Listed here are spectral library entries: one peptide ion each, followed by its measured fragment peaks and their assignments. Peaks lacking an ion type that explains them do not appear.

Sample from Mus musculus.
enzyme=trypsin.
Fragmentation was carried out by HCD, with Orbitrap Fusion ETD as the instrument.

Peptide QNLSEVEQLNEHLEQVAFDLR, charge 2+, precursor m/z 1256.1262
120.080 14 imm. F
175.119 25 y1
288.203 46 y2
339.170 11 b3-NH3
550.304 13 y4
621.340 16 y5
720.408 10 y6
800.380 10 b7
848.453 13 y7
977.486 13 y8
1090.586 20 y9
1227.626 14 y10
1247.127 29 precursor-H2O^2
1247.618 100 precursor-NH3^2
1470.732 24 y12
Est. probability: 99%